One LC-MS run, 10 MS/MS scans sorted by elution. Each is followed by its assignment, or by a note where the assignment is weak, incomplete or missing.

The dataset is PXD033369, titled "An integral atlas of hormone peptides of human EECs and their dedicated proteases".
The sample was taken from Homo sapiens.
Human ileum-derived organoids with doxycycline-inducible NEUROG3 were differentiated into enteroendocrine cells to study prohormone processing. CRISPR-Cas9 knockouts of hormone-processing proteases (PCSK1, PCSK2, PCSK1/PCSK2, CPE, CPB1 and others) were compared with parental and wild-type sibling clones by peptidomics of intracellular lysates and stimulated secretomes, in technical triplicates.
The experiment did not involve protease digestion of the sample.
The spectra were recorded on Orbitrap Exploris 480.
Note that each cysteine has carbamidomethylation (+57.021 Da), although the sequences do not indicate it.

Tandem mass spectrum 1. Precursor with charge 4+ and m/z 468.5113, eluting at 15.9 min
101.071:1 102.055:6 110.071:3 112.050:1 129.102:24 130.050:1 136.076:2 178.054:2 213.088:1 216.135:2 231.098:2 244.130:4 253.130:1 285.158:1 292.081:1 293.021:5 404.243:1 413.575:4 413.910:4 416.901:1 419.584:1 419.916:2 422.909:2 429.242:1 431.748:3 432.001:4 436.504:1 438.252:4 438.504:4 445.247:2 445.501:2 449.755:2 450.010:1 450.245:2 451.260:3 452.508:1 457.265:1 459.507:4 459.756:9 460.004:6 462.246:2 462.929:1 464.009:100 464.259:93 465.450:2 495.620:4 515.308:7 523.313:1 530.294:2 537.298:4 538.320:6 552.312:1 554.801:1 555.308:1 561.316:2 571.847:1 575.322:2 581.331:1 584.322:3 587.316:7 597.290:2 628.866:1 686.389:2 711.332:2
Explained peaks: 244.130 (y3) | 530.294 (y6) | 587.316 (y7) | 686.389 (y8) | 451.260 (y10^2) | 515.308 (y11^2) | 571.847 (y12^2) | 628.866 (y13^2) | 419.584 (y13^3) | 495.620 (y15^3) | 538.320 (y16^3) | 581.331 (y17^3) | 285.158 (y7-H2O^2) | 597.290 (b5-H2O) | 711.332 (b6-H2O) | 584.322 (b10-H2O^2) | 102.055 (a1) | 231.098 (a2) | 464.009 (precursor-H2O^4) | 464.259 (precursor-NH3^4) | 216.135 (KS internal) | 419.916 (y13^3+i)
Top candidate: EEKVENLKSKVGGTKPAG (near certain, 99%)
Matched intensity: 68%
Bond coverage: 11 of 17

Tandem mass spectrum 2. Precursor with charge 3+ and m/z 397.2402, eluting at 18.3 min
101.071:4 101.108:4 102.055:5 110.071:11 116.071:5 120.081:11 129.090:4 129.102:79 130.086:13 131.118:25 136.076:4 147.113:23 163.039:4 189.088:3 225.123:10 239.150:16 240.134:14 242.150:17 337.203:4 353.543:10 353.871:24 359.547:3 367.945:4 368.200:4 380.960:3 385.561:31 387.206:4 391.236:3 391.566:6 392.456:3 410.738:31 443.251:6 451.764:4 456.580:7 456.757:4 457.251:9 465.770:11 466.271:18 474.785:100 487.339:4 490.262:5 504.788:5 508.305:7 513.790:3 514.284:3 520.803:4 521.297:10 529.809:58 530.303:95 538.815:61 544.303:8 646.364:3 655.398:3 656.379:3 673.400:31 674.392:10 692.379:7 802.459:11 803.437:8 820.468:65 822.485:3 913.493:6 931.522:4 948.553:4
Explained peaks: 147.113 (y1) | 487.339 (y4) | 673.400 (y6) | 337.203 (y6^2) | 820.468 (y7) | 410.738 (y7^2) | 474.785 (y8^2) | 538.815 (y9^2) | 359.547 (y9^3) | 242.150 (b2) | 129.102 (y1-H2O) | 130.086 (y1-NH3) | 656.379 (y6-NH3) | 802.459 (y7-H2O) | 803.437 (y7-NH3) | 466.271 (y8-NH3^2) | 529.809 (y9-H2O^2) | 530.303 (y9-NH3^2) | 225.123 (b2-NH3) | 913.493 (b8-NH3) | 456.757 (b8-H2O^2) | 457.251 (b8-NH3^2) | 513.790 (b9-NH3^2) | 391.236 (precursor-H2O^3) | 391.566 (precursor-NH3^3) | 101.071 (immonium Q) | 101.108 (immonium K) | 102.055 (immonium E) | 120.081 (immonium F)
Top candidate: IQKFGERALK (near certain, 99%)
Matched intensity: 72%
Bond coverage: 6 of 9

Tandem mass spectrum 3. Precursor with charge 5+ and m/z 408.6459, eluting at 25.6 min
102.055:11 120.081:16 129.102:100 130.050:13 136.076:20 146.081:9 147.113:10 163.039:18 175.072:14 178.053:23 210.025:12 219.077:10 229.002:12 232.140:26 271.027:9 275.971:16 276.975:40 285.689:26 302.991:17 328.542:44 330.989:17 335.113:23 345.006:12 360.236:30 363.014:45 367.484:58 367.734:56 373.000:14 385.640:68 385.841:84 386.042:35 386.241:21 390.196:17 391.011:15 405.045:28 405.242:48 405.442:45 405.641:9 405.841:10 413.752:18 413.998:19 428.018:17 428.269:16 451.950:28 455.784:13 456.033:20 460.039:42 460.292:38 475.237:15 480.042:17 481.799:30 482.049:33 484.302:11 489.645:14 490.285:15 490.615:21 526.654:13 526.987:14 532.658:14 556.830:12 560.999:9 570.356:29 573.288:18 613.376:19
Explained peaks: 232.140 (y2) | 360.236 (y3) | 285.689 (y5^2) | 328.542 (y8^3) | 556.830 (y9^2) | 613.376 (y10^2) | 451.950 (y11^3) | 489.645 (y12^3) | 532.658 (y13^3) | 570.356 (y14^3) | 385.640 (y16^5) | 573.288 (b5) | 490.615 (b12^3) | 175.072 (a2) | 405.045 (precursor-H2O^5) | 405.242 (precursor-NH3^5) | 102.055 (immonium E) | 385.841 (y16^5+i) | 386.042 (y16^5+2i) | 386.241 (y16^5+3i) | 405.442 (precursor-NH3^5+i) | 405.641 (precursor-NH3^5+2i) | 405.841 (precursor-NH3^5+3i)
Top candidate: DSKIELKLEKREPLKGR (near certain, 99%)
Matched intensity: 41%
Bond coverage: 11 of 16

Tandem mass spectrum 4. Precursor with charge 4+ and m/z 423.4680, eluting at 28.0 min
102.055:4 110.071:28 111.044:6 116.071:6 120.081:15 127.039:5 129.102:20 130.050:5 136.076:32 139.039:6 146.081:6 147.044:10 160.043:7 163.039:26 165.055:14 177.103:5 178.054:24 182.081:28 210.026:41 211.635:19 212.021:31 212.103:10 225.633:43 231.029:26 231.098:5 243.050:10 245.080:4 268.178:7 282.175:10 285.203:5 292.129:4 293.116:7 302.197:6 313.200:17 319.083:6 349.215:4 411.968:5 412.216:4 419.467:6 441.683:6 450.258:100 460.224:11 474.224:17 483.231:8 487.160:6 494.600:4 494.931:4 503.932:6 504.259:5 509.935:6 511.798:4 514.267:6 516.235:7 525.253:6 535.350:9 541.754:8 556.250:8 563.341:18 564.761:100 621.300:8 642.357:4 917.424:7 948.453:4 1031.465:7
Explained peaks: 182.081 (y1) | 514.267 (y4) | 642.357 (y5) | 917.424 (y7) | 1031.465 (y8) | 516.235 (y8^2) | 564.761 (y9^2) | 621.300 (y10^2) | 460.224 (y11^3) | 313.200 (b3) | 450.258 (b4) | 225.633 (b4^2) | 563.341 (b5) | 282.175 (b5^2) | 525.253 (b9^2) | 503.932 (b13^3) | 556.250 (y9-NH3^2) | 285.203 (a3) | 535.350 (a5) | 212.103 (PN internal) | 487.160 (PNCD internal) | 110.071 (immonium H) | 120.081 (immonium F) | 136.076 (immonium Y)
Top candidate: RGVHIPNCDKKGFY (near certain, 99%)
Matched intensity: 55%
Bond coverage: 8 of 13

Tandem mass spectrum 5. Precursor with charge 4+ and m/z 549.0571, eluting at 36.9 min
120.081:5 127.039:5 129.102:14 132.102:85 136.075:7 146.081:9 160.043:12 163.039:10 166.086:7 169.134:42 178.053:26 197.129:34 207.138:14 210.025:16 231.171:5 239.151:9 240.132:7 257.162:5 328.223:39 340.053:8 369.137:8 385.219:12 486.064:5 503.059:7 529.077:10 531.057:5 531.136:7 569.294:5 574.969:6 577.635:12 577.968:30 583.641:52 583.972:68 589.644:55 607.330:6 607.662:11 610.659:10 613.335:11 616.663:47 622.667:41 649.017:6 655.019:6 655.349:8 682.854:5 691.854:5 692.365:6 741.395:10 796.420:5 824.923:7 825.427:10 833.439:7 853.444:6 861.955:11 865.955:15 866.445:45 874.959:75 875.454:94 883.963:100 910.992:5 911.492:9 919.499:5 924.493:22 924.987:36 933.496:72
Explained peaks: 132.102 (y1) | 231.171 (y2) | 328.223 (y3) | 257.162 (b2) | 385.219 (b3) | 924.493 (b8) | 833.439 (b16^2) | 883.963 (b17^2) | 589.644 (b17^3) | 933.496 (b18^2) | 622.667 (b18^3) | 655.019 (b19^3) | 239.151 (b2-H2O) | 240.132 (b2-NH3) | 120.081 (b2-H2O^2) | 824.923 (b16-NH3^2) | 874.959 (b17-H2O^2) | 875.454 (b17-NH3^2) | 924.987 (b18-NH3^2) | 169.134 (VP-CO internal) | 197.129 (VP internal) | 655.349 (b19^3+i) | 825.427 (b16-NH3^2+i)
Top candidate: QKQPEKNAGPTARTSATVPVL (very likely, 90%)
Matched intensity: 58%
Bond coverage: 8 of 20

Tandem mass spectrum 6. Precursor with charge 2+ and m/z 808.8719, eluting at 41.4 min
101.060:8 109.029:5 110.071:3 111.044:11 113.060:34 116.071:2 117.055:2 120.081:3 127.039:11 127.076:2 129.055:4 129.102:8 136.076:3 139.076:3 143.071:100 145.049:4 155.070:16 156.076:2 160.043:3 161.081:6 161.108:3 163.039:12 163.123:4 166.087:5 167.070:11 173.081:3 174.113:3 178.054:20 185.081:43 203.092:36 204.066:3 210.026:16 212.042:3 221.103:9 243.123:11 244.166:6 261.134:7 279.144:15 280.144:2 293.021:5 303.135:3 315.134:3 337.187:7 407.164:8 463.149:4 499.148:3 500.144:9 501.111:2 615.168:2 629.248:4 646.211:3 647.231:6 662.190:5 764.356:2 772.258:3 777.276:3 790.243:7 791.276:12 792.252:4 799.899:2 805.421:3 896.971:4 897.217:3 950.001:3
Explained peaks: none made
Top candidate: no peptide assigned

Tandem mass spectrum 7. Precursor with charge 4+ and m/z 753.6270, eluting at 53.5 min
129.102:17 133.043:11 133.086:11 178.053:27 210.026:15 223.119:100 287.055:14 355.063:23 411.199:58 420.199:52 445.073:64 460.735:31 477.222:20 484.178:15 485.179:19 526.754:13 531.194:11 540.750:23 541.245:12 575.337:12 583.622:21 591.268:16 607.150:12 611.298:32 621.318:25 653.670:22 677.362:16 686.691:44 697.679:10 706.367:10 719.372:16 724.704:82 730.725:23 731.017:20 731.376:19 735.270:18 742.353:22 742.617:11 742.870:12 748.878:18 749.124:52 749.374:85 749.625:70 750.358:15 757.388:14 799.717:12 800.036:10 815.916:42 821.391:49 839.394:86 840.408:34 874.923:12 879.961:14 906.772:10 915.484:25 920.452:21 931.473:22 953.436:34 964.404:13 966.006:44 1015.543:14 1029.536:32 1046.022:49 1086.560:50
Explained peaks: none made
Top candidate: not identified

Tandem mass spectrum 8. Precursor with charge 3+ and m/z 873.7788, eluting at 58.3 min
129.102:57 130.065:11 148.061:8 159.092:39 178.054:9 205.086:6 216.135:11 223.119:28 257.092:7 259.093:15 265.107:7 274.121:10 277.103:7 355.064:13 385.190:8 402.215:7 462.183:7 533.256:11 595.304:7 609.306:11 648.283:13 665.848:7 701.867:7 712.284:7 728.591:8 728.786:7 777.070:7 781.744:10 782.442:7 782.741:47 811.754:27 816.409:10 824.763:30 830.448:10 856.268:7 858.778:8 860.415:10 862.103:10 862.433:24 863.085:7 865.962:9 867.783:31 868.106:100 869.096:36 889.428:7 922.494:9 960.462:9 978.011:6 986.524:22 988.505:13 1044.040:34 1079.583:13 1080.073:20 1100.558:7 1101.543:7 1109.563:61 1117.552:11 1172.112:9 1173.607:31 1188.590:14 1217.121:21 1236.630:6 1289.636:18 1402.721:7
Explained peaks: 148.061 (y1) | 277.103 (y2) | 462.183 (y4) | 860.415 (y7) | 988.505 (y8) | 1117.552 (y9) | 1188.590 (y10) | 1289.636 (y11) | 1402.721 (y12) | 701.867 (y12^2) | 865.962 (y15^2) | 922.494 (y16^2) | 986.524 (y17^2) | 1044.040 (y18^2) | 1109.563 (y19^2) | 1173.607 (y20^2) | 782.741 (y20^3) | 1217.121 (y21^2) | 811.754 (y21^3) | 274.121 (b2) | 402.215 (b3) | 533.256 (b4) | 648.283 (b5) | 889.428 (b7) | 960.462 (b8) | 609.306 (b10^2) | 665.848 (b11^2) | 816.409 (b14^2) | 1079.583 (b18^2) | 1172.112 (b20^2) | 1236.630 (b21^2) | 259.093 (y2-H2O) | 978.011 (y17-NH3^2) | 1100.558 (y19-H2O^2) | 385.190 (b3-NH3) | 867.783 (precursor-H2O^3) | 868.106 (precursor-NH3^3) | 216.135 (SK internal) | 159.092 (immonium W)
Top candidate: WSKMDQLAKELTAEKRLEGQEE (near certain, 99%)
Matched intensity: 66%
Bond coverage: 17 of 21

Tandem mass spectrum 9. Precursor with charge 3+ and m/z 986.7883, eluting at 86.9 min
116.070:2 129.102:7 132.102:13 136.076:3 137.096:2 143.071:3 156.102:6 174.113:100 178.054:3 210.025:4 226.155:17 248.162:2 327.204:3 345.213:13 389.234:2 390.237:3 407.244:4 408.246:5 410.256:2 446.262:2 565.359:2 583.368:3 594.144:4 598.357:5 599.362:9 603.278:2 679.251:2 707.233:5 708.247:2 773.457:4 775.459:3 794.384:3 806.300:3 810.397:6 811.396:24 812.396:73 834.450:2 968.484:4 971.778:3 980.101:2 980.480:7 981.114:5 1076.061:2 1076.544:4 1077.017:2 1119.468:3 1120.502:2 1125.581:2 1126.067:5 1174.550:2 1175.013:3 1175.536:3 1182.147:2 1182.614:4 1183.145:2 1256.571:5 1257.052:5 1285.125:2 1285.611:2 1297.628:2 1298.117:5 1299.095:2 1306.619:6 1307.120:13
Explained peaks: none made
Top candidate: no peptide assigned

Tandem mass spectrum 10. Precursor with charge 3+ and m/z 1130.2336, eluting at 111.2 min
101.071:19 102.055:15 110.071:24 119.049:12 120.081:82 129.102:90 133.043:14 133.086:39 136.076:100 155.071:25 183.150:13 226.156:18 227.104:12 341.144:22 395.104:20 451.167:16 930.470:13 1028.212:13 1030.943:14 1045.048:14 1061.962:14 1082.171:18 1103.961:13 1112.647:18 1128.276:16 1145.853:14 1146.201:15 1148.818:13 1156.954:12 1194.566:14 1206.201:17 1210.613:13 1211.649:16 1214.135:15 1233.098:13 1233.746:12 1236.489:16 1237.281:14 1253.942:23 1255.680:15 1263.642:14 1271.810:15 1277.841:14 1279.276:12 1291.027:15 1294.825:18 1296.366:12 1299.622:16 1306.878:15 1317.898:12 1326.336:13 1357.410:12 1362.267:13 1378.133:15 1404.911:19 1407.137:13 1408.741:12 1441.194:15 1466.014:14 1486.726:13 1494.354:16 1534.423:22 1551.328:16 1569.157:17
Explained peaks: none made
Top candidate: no confident match